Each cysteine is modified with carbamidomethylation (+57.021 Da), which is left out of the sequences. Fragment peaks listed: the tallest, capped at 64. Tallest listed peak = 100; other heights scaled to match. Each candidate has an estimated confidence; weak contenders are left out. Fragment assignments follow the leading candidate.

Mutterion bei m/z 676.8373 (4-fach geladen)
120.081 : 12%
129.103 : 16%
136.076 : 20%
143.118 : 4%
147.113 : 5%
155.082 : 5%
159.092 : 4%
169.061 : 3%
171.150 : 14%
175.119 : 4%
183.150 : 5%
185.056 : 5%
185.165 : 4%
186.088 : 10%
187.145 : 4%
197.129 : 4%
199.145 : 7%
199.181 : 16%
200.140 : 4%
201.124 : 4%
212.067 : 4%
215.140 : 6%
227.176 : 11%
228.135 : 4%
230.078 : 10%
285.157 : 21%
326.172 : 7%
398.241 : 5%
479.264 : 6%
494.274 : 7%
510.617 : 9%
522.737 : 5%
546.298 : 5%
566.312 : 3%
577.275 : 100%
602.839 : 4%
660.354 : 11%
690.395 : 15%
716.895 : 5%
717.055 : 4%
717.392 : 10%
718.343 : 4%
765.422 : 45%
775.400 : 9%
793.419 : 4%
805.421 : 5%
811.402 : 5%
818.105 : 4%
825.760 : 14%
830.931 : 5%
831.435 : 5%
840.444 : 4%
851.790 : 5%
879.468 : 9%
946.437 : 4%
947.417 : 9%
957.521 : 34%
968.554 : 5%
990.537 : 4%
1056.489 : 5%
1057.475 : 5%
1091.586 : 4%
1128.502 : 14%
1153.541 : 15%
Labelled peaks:
m/z 175.119: y(1)+ +R
m/z 494.274: y(4)+ +YVG
m/z 690.395: y(6)+ +PV
m/z 805.421: y(7)+ +D
m/z 990.537: y(9)+ +GK
m/z 1091.586: y(10)+ +T
m/z 546.298: y(10)++
m/z 602.839: y(11)++ +I
m/z 660.354: y(12)++ +D
m/z 716.895: y(13)++ +L
m/z 765.422: y(14)++ +P
m/z 510.617: y(14)+++
m/z 879.468: y(16)++ +PM
m/z 825.760: y(22)+++
m/z 230.078: b(2)+ +DN
m/z 947.417: b(8)+
m/z 522.737: b(9)++ +P
m/z 212.067: b(2)-H2O+
m/z 326.172: int. PLD
m/z 718.343: int. PAEKEY
m/z 136.076: immonium Y
What it could be:
- DNPAEKEYPMPLDITGKDPVYVGR (99%)
Mass error: -0.5 ppm
Order taken from the database: D1-N2, P3-Y8, G16-K17, P19-V20, Y21-G23

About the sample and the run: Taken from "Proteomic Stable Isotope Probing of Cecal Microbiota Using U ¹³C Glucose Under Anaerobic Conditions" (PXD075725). Sample conditions: organism: mouse cecal microbiota; treatment: 100% U-13C glucose labelling; medium: deoxygenated M9 medium with 0.3 g/L sodium thioglycolate; setting: anaerobic incubation. Cleavage enzyme: trypsin. Instrument = Orbitrap Fusion Lumos; fragmentation = HCD.